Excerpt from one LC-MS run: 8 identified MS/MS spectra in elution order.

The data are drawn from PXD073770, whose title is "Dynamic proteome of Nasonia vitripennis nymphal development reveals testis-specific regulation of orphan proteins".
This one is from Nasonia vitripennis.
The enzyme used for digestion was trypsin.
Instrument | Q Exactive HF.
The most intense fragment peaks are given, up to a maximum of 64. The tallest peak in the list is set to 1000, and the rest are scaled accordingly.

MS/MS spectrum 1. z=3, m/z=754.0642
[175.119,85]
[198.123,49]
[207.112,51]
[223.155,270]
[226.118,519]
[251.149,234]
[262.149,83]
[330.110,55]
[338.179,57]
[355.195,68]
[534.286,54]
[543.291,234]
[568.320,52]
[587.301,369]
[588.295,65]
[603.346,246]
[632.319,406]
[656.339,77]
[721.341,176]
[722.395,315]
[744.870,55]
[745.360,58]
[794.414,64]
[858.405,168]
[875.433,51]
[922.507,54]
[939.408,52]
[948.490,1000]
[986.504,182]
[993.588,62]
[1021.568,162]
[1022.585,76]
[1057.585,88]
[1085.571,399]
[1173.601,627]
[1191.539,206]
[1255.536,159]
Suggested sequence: RQM(+15.99)TVPEKVPQPEPQPQPR isolated at M+2
Chance of being right: 0.90
Modifications: oxidation on M3
Annotation:
[175.119,85] y1
[198.123,49] internal PQ-CO
[207.112,51] ?
[223.155,270] ?
[226.118,519] internal PQ
[251.149,234] ?
[262.149,83] ?
[330.110,55] ?
[338.179,57] ?
[355.195,68] internal PEK
[534.286,54] b9-H2O 2+
[543.291,234] b9 2+
[568.320,52] b5-CH4SO
[587.301,369] y10 2+
[588.295,65] ?
[603.346,246] ?
[632.319,406] b5
[656.339,77] ?
[721.341,176] ?
[722.395,315] y6
[744.870,55] ?
[745.360,58] ?
[794.414,64] b7-CH4SO
[858.405,168] b7
[875.433,51] ?
[922.507,54] b8-CH4SO
[939.408,52] ?
[948.490,1000] y8
[986.504,182] b8
[993.588,62] ?
[1021.568,162] ?
[1022.585,76] ?
[1057.585,88] a9
[1085.571,399] b9
[1173.601,627] y10
[1191.539,206] ?
[1255.536,159] ?

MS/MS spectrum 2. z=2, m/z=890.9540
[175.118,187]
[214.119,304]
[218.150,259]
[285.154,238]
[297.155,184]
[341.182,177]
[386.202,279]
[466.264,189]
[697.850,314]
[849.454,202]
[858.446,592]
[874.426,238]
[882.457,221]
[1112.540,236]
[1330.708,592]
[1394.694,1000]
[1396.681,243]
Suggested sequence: AAAATPGKEAVAM(+15.99)ETFAK isolated at M+1
Chance of being right: 0.85
Could also be: AAAATP(+15.99)GKEAVAMETFAK isolated at M+1, probability 0.05
Positional isomers that this scan does not fully resolve.
Modifications: oxidation on M13
Annotation under the best match:
[175.118,187] ?
[214.119,304] b3
[218.150,259] y2
[285.154,238] b4
[297.155,184] ?
[341.182,177] internal AATP
[386.202,279] b5
[466.264,189] y4
[697.850,314] y13 2+
[849.454,202] ?
[858.446,592] p-CH4SO 2+
[874.426,238] ?
[882.457,221] ?
[1112.540,236] ?
[1330.708,592] ?
[1394.694,1000] y13
[1396.681,243] ?

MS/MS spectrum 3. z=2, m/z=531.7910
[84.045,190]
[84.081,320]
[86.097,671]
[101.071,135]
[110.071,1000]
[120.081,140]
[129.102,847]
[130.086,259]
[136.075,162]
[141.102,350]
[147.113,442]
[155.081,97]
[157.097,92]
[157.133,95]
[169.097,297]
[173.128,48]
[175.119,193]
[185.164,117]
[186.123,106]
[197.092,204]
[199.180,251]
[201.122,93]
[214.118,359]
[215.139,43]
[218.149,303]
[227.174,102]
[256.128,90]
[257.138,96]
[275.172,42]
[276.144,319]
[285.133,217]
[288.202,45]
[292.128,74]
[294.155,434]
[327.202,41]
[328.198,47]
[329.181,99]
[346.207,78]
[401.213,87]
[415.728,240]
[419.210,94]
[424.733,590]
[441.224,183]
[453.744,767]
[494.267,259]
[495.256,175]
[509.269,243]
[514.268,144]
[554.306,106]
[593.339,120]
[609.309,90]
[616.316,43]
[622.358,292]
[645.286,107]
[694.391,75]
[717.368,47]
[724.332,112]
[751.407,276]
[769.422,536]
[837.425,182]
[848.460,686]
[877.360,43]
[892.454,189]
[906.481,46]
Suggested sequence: GVHFIYQAK
Chance of being right: 0.99
Modifications: none; Precursor mass error: +1.5 ppm
Annotation:
[84.045,190] imm(Q-NH3)
[84.081,320] imm(K-NH3)
[86.097,671] imm(L/I)
[101.071,135] imm(Q)
[110.071,1000] imm(H)
[120.081,140] imm(F)
[129.102,847] a2
[130.086,259] y1-NH3
[136.075,162] imm(Y)
[141.102,350] ?
[147.113,442] y1
[155.081,97] ?
[157.097,92] b2
[157.133,95] ?
[169.097,297] ?
[173.128,48] ?
[175.119,193] ?
[185.164,117] ?
[186.123,106] ?
[197.092,204] ?
[199.180,251] ?
[201.122,93] y2-NH3
[214.118,359] ?
[215.139,43] ?
[218.149,303] y2
[227.174,102] ?
[256.128,90] ?
[257.138,96] internal HF-CO
[275.172,42] ?
[276.144,319] b3-H2O
[285.133,217] internal HF
[288.202,45] ?
[292.128,74] internal YQ
[294.155,434] b3
[327.202,41] ?
[328.198,47] y3-H2O
[329.181,99] y3-NH3
[346.207,78] y3
[401.213,87] ?
[415.728,240] ?
[419.210,94] ?
[424.733,590] ?
[441.224,183] b4
[453.744,767] y7 2+
[494.267,259] ?
[495.256,175] ?
[509.269,243] y4
[514.268,144] ?
[554.306,106] b5
[593.339,120] ?
[609.309,90] ?
[616.316,43] ?
[622.358,292] y5
[645.286,107] ?
[694.391,75] ?
[717.368,47] b6
[724.332,112] ?
[751.407,276] ?
[769.422,536] y6
[837.425,182] ?
[848.460,686] ?
[877.360,43] ?
[892.454,189] ?
[906.481,46] y7

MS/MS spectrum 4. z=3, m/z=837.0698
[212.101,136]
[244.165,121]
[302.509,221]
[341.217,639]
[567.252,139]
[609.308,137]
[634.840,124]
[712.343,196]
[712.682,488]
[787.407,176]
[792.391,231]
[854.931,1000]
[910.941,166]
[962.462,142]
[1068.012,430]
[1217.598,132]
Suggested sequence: EPFPNSQPIDDNRPTQTETPPK isolated at M+1
Chance of being right: 0.90
Modifications: none
Annotation:
[212.101,136] internal PN
[244.165,121] y2
[302.509,221] ?
[341.217,639] y3
[567.252,139] b5-H2O
[609.308,137] ?
[634.840,124] y11 2+
[712.343,196] y19 3+
[712.682,488] y19 3+ iso1
[787.407,176] ?
[792.391,231] ?
[854.931,1000] y15 2+
[910.941,166] ?
[962.462,142] y17 2+
[1068.012,430] y19 2+
[1217.598,132] ?

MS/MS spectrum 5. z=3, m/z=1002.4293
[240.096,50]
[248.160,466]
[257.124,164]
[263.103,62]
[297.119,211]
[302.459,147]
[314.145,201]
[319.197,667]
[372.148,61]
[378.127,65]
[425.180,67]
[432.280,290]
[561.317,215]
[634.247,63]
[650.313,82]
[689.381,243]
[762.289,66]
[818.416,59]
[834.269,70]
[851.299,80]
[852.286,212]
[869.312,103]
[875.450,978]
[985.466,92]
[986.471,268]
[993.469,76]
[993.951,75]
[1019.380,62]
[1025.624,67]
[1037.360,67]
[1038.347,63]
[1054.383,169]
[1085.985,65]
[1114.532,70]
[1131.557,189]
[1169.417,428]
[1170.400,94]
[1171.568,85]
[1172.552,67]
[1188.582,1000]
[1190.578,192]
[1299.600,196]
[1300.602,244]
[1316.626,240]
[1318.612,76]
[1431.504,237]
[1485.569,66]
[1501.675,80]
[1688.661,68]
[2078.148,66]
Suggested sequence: YGNSGGM(+15.99)DAGGADFDAGQQGQQGEQELATK isolated at M+2
Chance of being right: 0.90
Modifications: oxidation on M7
Annotation:
[240.096,50] ?
[248.160,466] y2
[257.124,164] internal QQ
[263.103,62] internal DF
[297.119,211] ?
[302.459,147] ?
[314.145,201] internal GQQ
[319.197,667] y3
[372.148,61] internal DAGQ
[378.127,65] internal DFD
[425.180,67] ?
[432.280,290] y4
[561.317,215] y5
[634.247,63] ?
[650.313,82] y12-NH3 2+
[689.381,243] y6
[762.289,66] ?
[818.416,59] y7
[834.269,70] ?
[851.299,80] b9-H2O
[852.286,212] b9-NH3
[869.312,103] b9
[875.450,978] y8
[985.466,92] ?
[986.471,268] y9-NH3
[993.469,76] ?
[993.951,75] ?
[1019.380,62] ?
[1025.624,67] ?
[1037.360,67] b12-NH3
[1038.347,63] ?
[1054.383,169] b12
[1085.985,65] ?
[1114.532,70] y10-NH3
[1131.557,189] y10
[1169.417,428] b13
[1170.400,94] ?
[1171.568,85] y11-NH3
[1172.552,67] ?
[1188.582,1000] y11
[1190.578,192] ?
[1299.600,196] y12-NH3
[1300.602,244] y12-NH3 iso1
[1316.626,240] y12
[1318.612,76] ?
[1431.504,237] b15
[1485.569,66] ?
[1501.675,80] ?
[1688.661,68] ?
[2078.148,66] ?

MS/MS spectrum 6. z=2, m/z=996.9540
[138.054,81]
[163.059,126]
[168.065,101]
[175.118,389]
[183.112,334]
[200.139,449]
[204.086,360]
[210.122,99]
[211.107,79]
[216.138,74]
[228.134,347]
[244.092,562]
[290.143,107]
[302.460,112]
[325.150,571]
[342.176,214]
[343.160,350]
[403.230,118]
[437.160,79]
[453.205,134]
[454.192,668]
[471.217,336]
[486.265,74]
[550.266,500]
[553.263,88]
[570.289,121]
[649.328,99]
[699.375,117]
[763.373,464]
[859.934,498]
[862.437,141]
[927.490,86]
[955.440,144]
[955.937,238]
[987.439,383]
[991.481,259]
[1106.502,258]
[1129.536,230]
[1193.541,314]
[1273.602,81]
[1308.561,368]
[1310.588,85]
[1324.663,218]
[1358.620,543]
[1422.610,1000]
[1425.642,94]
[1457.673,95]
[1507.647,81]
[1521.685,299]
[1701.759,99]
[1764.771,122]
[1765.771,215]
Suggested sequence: QVNEVNDSDEVNVM(+15.99)IDR isolated at M+1
Chance of being right: 0.99
Modifications: oxidation on M14
Annotation:
[138.054,81] ?
[163.059,126] ?
[168.065,101] ?
[175.118,389] y1
[183.112,334] ?
[200.139,449] a2
[204.086,360] ?
[210.122,99] b2-H2O
[211.107,79] b2-NH3
[216.138,74] ?
[228.134,347] b2
[244.092,562] internal NE
[290.143,107] y2
[302.460,112] ?
[325.150,571] b3-NH3
[342.176,214] b3
[343.160,350] internal VNE
[403.230,118] y3
[437.160,79] ?
[453.205,134] b4-H2O
[454.192,668] b4-NH3
[471.217,336] b4
[486.265,74] y4-CH4SO
[550.266,500] y4
[553.263,88] b5-NH3
[570.289,121] b5
[649.328,99] y5
[699.375,117] y6-CH4SO
[763.373,464] y6
[859.934,498] ?
[862.437,141] y7
[927.490,86] y8-CH4SO
[955.440,144] ?
[955.937,238] ?
[987.439,383] p-H2O 2+
[991.481,259] y8
[1106.502,258] y9
[1129.536,230] y10-CH4SO
[1193.541,314] y10
[1273.602,81] ?
[1308.561,368] y11
[1310.588,85] ?
[1324.663,218] ?
[1358.620,543] y12-CH4SO
[1422.610,1000] y12
[1425.642,94] ?
[1457.673,95] y13-CH4SO
[1507.647,81] ?
[1521.685,299] y13
[1701.759,99] ?
[1764.771,122] y15
[1765.771,215] y15 iso1

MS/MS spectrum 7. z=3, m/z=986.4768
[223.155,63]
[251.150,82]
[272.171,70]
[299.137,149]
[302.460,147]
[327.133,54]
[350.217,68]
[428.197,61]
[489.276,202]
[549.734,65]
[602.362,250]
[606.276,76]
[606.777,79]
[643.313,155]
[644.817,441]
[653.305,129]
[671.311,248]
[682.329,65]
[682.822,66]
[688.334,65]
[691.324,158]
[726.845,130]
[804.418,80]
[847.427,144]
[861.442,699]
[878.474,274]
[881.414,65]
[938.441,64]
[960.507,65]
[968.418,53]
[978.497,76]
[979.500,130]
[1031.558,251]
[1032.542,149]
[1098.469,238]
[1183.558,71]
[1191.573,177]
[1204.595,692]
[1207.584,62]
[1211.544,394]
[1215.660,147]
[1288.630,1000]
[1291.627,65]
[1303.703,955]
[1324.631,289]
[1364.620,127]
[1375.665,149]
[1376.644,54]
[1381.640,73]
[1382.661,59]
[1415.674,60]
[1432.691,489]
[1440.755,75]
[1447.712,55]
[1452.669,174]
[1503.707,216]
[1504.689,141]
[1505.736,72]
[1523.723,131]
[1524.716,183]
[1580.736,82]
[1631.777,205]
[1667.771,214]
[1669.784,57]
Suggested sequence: HIVGGSSGGEGC(+57.02)LLGAAGSPC(+57.02)GIGSDIGGSIR isolated at M+2
Chance of being right: 0.99
Modifications: carbamidomethylation on C12 and carbamidomethylation on C21
Annotation:
[223.155,63] a2
[251.150,82] b2
[272.171,70] ?
[299.137,149] ?
[302.460,147] ?
[327.133,54] ?
[350.217,68] b3
[428.197,61] internal PC(+57.02)GI
[489.276,202] y5
[549.734,65] b12 2+
[602.362,250] y6
[606.276,76] b13 2+
[606.777,79] b13 2+ iso1
[643.313,155] ?
[644.817,441] y13 2+
[653.305,129] ?
[671.311,248] ?
[682.329,65] b15-H2O 2+
[682.822,66] ?
[688.334,65] y14 2+
[691.324,158] b15 2+
[726.845,130] b16 2+
[804.418,80] y8
[847.427,144] ?
[861.442,699] y9
[878.474,274] ?
[881.414,65] b10
[938.441,64] b11
[960.507,65] ?
[968.418,53] ?
[978.497,76] ?
[979.500,130] ?
[1031.558,251] y11
[1032.542,149] ?
[1098.469,238] b12
[1183.558,71] ?
[1191.573,177] y12
[1204.595,692] ?
[1207.584,62] ?
[1211.544,394] b13
[1215.660,147] ?
[1288.630,1000] y13
[1291.627,65] ?
[1303.703,955] ?
[1324.631,289] b14
[1364.620,127] ?
[1375.665,149] y14
[1376.644,54] ?
[1381.640,73] b15
[1382.661,59] ?
[1415.674,60] ?
[1432.691,489] y15
[1440.755,75] ?
[1447.712,55] ?
[1452.669,174] b16
[1503.707,216] y16
[1504.689,141] ?
[1505.736,72] ?
[1523.723,131] b17
[1524.716,183] b17 iso1
[1580.736,82] b18
[1631.777,205] y18
[1667.771,214] b19
[1669.784,57] ?

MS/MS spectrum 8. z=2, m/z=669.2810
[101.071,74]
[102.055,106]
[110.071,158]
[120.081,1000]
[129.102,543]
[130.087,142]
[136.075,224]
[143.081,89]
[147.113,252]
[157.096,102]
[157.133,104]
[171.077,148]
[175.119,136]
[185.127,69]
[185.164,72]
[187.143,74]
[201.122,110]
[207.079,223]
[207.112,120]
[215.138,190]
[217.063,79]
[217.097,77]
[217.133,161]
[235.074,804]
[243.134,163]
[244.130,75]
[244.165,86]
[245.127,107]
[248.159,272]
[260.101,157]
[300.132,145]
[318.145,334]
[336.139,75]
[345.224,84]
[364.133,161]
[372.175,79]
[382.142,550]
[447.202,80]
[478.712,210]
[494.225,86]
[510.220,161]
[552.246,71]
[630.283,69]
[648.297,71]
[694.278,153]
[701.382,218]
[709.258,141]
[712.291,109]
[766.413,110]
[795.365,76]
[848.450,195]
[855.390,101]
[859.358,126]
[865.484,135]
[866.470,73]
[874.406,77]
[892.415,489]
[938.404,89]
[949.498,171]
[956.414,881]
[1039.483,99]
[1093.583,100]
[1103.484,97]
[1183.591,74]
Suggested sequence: M(+15.99)SFPFW(+31.99)MDTK
Chance of being right: 0.85
Could also be: none of these, probability 0.15
Modifications: oxidation on M1 and dioxidation on W6; Precursor mass error: +0.5 ppm
Annotation:
[101.071,74] ?
[102.055,106] ?
[110.071,158] ?
[120.081,1000] imm(F)
[129.102,543] y1-H2O
[130.087,142] y1-NH3
[136.075,224] ?
[143.081,89] ?
[147.113,252] y1
[157.096,102] ?
[157.133,104] ?
[171.077,148] b2-CH4SO
[175.119,136] ?
[185.127,69] ?
[185.164,72] ?
[187.143,74] ?
[201.122,110] ?
[207.079,223] a2
[207.112,120] ?
[215.138,190] ?
[217.063,79] b2-H2O
[217.097,77] ?
[217.133,161] internal FP-CO
[235.074,804] b2
[243.134,163] ?
[244.130,75] ?
[244.165,86] ?
[245.127,107] internal FP
[248.159,272] y2
[260.101,157] ?
[300.132,145] ?
[318.145,334] b3-CH4SO
[336.139,75] ?
[345.224,84] ?
[364.133,161] b3-H2O
[372.175,79] ?
[382.142,550] b3
[447.202,80] ?
[478.712,210] y7 2+
[494.225,86] y4
[510.220,161] ?
[552.246,71] y8 2+
[630.283,69] ?
[648.297,71] ?
[694.278,153] y5-H2O
[701.382,218] ?
[709.258,141] internal PFW(+31.99)MD
[712.291,109] y5
[766.413,110] ?
[795.365,76] ?
[848.450,195] ?
[855.390,101] ?
[859.358,126] y6
[865.484,135] ?
[866.470,73] ?
[874.406,77] ?
[892.415,489] ?
[938.404,89] y7-H2O
[949.498,171] ?
[956.414,881] y7
[1039.483,99] ?
[1093.583,100] ?
[1103.484,97] y8
[1183.591,74] ?